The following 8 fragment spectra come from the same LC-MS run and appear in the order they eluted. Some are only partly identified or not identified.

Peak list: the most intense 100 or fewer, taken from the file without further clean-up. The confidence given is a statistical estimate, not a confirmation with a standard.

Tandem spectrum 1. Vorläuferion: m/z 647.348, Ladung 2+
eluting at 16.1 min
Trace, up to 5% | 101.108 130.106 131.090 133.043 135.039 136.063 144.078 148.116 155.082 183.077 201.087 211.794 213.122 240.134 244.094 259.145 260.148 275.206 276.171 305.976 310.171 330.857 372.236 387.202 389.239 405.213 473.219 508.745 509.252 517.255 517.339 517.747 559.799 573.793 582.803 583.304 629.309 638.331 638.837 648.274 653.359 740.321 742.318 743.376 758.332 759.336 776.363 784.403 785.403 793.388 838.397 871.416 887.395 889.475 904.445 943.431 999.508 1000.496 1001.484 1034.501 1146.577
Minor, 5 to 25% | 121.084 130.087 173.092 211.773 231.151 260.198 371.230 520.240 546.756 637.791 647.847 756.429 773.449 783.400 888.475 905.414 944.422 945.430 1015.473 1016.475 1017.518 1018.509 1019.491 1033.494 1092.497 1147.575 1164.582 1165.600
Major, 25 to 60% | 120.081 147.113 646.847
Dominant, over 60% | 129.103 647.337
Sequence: KFEDQQKEIK at M+1 (prob. 99%)
Formula: C57H93N15O19 | Protein's organism: Clostridioides difficile
Ion assignments: 101.108: a1; 120.081: immonium F; 129.103: y1-H2O; 130.087: y1-NH3; 130.106: y1-H2O M+1; 131.090: y1-NH3 M+1; 147.113: y1; 148.116: y1 M+1; 244.094: internal DQ; 259.145: b2-NH3; 260.198: y2; 276.171: b2; 371.230: y3-H2O; 372.236: y3-H2O M+1; 387.202: b3-H2O; 389.239: y3; 405.213: b3; 508.745: b8-NH3^2+; 517.255: b8^2+; 517.339: y4; 520.240: b4; 573.793: b9^2+; 582.803: y9^2+; 583.304: y9^2+ M+1; 638.331: p-NH3^2+; 638.837: p-NH3^2+ M+1; 646.847: p^2+; 756.429: y6-NH3; 758.332: b6-H2O; 759.336: b6-H2O M+1; 773.449: y6; 776.363: b6; 888.475: y7; 889.475: y7 M+1; 904.445: b7; 999.508: y8-H2O; 1000.496: y8-NH3; 1015.473: b8-H2O; 1016.475: b8-NH3; 1017.518: y8; 1033.494: b8; 1034.501: b8 M+1; 1146.577: b9; 1147.575: y9-NH3; 1164.582: y9

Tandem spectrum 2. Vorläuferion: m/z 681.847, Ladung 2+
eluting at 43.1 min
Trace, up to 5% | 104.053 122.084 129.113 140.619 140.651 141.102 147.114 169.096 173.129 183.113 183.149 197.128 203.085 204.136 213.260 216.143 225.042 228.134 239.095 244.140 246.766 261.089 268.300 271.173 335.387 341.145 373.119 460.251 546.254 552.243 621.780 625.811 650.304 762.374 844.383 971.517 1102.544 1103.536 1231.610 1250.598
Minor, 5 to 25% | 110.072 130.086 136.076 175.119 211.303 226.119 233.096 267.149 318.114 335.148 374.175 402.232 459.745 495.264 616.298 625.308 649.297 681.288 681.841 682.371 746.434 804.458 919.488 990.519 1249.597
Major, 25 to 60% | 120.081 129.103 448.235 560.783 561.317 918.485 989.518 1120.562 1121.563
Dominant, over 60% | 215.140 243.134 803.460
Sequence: IEMADGK[Carbamidomethyl]ILC[Carbamidomethyl]R (prob. 90%)
Formula: C56H99N17O18S2 | Protein's organism: Clostridioides difficile
Ion assignments: 104.053: immonium M; 129.113: immonium R; 175.119: y1; 203.085: internal MA; 215.140: a2; 216.143: a2 M+1; 233.096: internal EM-CO; 243.134: b2; 244.140: b2 M+1; 261.089: internal EM; 318.114: internal MAD; 335.148: y2; 374.175: b3; 402.232: y6^2+; 448.235: y3; 459.745: y7^2+; 495.264: y8^2+; 560.783: y9^2+; 561.317: y4; 616.298: y10-H2O^2+; 625.308: y10^2+; 625.811: y10^2+ M+1; 746.434: y5; 803.460: y6; 804.458: y6 M+1; 918.485: y7; 919.488: y7 M+1; 971.517: y8-H2O; 989.518: y8; 990.519: y8 M+1; 1102.544: y9-H2O; 1120.562: y9; 1121.563: y9 M+1; 1249.597: y10; 1250.598: y10 M+1

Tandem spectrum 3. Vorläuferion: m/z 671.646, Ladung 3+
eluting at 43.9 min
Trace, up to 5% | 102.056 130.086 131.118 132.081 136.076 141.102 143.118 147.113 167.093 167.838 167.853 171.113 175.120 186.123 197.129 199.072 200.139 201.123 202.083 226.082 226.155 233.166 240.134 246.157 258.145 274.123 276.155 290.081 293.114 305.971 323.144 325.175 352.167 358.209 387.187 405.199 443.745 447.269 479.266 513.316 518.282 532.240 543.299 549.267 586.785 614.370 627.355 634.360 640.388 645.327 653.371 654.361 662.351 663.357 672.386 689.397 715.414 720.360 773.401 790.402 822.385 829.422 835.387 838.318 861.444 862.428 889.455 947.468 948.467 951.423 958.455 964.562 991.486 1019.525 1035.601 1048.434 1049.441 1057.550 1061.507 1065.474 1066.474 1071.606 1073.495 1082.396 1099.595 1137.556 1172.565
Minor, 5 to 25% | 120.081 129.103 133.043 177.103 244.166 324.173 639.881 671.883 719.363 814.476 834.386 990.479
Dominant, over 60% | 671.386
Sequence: KYEQLC[Carbamidomethyl]ENLDSNIEEK at M+1 (prob. 99%)
Formula: C84H134N22O33S | Protein's organism: Clostridioides difficile
Ion assignments: 102.056: immonium E; 129.103: y1-H2O; 130.086: y1-NH3; 133.043: immonium C(cam); 136.076: immonium Y; 147.113: y1; 258.145: y2-H2O; 276.155: y2; 387.187: y3-H2O; 405.199: y3; 518.282: y4; 532.240: b4-NH3; 549.267: b4; 634.360: a5; 645.327: b5-NH3; 662.351: b5; 663.357: b5 M+1; 719.363: y6; 720.360: y6 M+1; 822.385: b6; 834.386: y7; 835.387: y7 M+1; 947.468: y8; 948.467: y8 M+1; 951.423: b7; 1048.434: b8-NH3; 1049.441: b8-NH3 M+1; 1061.507: y9; 1065.474: b8; 1066.474: b8 M+1

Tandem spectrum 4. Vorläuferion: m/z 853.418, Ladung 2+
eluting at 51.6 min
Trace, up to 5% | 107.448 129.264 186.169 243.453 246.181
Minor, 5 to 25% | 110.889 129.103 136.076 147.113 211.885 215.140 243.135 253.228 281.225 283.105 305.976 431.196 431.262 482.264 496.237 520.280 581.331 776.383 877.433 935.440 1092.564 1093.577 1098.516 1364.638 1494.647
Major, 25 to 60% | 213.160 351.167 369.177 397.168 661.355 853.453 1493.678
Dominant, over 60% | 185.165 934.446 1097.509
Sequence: VIED[Dehydrated]GIYGTDTENAVK (prob. 85%)
Formula: C74H116N18O28 | Protein's organism: Clostridioides difficile
Ion assignments: 129.103: y1-H2O; 136.076: immonium Y; 147.113: y1; 185.165: a2; 186.169: a2 M+1; 213.160: b2; 215.140: internal IE-CO; 243.135: internal IE; 246.181: y2; 431.196: internal D[Dehydrated]GIY; 431.262: y4; 496.237: b5; 661.355: y6; 776.383: y7; 877.433: y8; 934.446: y9; 1097.509: y10; 1098.516: y10 M+1; 1364.638: y13; 1493.678: y14

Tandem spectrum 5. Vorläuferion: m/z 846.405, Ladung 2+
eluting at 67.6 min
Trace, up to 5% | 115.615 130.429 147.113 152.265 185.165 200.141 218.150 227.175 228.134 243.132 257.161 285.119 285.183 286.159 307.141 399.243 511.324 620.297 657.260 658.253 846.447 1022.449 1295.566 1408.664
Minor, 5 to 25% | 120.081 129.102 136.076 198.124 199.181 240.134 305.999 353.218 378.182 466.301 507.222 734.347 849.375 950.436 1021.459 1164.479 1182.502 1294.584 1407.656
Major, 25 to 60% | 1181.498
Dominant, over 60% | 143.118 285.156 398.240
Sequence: [Carbamidomethyl]-INLIC[Carbamidomethyl]ATDNIEC[Carbamidomethyl]AK (prob. 70%)
Ion assignments: 129.102: y1-H2O; 143.118: a1; 147.113: y1; 199.181: internal LI-CO; 200.141: y2-H2O; 218.150: y2; 227.175: internal LI; 228.134: internal NL; 243.132: internal IE; 257.161: a2; 285.156: b2; 286.159: b2 M+1; 378.182: y3; 398.240: b3; 399.243: b3 M+1; 507.222: y4; 511.324: b4; 620.297: y5; 734.347: y6; 849.375: y7; 950.436: y8; 1021.459: y9; 1164.479: y10-NH3; 1181.498: y10; 1182.502: y10 M+1; 1294.584: y11; 1407.656: y12; 1408.664: y12 M+1

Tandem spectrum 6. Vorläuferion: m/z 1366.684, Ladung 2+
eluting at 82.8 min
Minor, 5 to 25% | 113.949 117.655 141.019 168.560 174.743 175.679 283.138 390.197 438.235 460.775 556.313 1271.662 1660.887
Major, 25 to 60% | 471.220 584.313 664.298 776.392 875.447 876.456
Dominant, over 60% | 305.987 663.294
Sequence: DIQGGIVEVANYNSPGQIVISGENEK at M+2 (prob. 55%)
Ion assignments: 283.138: internal PGQ; 390.197: y3; 471.220: b5; 663.294: y6; 664.298: y6 M+1; 875.447: y8; 876.456: y8 M+1

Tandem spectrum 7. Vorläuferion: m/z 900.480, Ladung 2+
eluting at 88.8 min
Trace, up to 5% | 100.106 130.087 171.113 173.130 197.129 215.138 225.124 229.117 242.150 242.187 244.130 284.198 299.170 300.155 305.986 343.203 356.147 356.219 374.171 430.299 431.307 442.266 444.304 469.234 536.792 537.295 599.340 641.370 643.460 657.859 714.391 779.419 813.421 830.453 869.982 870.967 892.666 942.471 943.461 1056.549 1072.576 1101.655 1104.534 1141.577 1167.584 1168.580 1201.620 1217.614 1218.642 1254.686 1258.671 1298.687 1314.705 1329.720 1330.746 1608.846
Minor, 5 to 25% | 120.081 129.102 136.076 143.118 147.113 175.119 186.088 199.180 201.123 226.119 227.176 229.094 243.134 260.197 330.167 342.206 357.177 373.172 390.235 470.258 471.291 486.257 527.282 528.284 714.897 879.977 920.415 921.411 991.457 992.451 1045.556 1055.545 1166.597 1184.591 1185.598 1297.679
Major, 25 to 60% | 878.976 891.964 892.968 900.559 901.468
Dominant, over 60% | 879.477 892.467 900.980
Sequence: [Carbamyl]-SLEILELEQEEIRR (prob. 85%)
Formula: C76H130N22O28 | Protein's organism: Clostridioides difficile
Ion assignments: 175.119: y1; 226.119: b2-H2O; 244.130: b2; 356.219: internal LEI; 373.172: b3; 374.171: b3 M+1; 444.304: y3; 486.257: b4; 528.284: y8-NH3^2+; 536.792: y8^2+; 537.295: y8^2+ M+1; 599.340: b5; 657.859: y10^2+; 714.391: y11^2+; 813.421: b13^2+; 830.453: y6; 891.964: p-NH3^2+; 892.467: p-NH3^2+ M+1; 892.968: p-NH3^2+ M+2; 942.471: y7-NH3; 1055.545: y8-NH3; 1056.549: y8-NH3 M+1; 1072.576: y8; 1184.591: y9-NH3; 1185.598: y9-NH3 M+1; 1201.620: y9; 1297.679: y10-NH3; 1298.687: y10-NH3 M+1; 1314.705: y10

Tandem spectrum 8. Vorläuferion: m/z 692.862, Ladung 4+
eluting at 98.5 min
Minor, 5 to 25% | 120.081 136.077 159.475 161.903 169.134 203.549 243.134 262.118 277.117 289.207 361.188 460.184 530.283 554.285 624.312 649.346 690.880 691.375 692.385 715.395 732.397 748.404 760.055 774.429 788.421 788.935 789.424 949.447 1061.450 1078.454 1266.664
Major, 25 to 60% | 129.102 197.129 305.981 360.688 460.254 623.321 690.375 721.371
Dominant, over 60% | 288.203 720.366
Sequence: KFMEIVNKFEIPVIEDNPYGDLR at M+2 (prob. 90%)
Formula: C127H196N30O37S | Protein's organism: Clostridioides difficile
Ion assignments: 120.081: immonium F; 136.077: immonium Y; 169.134: internal PV-CO; 197.129: internal PV; 243.134: internal EI; 277.117: internal FE; 288.203: y2; 289.207: y2 M+1; 360.688: y6^2+; 361.188: y6^2+ M+1; 460.254: y4; 554.285: internal PVIED; 623.321: y5; 649.346: b5; 690.375: b11^2+; 690.880: b11^2+ M+1; 720.366: y6; 721.371: y6 M+1; 748.404: b6; 788.421: b13^2+; 949.447: y8; 1061.450: y9-NH3; 1266.664: b10

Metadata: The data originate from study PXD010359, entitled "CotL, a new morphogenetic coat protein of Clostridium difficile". Species of origin: Clostridioides difficile 630. Experimental condition: strain: 630; material: spores; extract: total spore proteins, urea 8 M. Enzyme: trypsin. Which instrument and fragmentation? Q Exactive HF and HCD.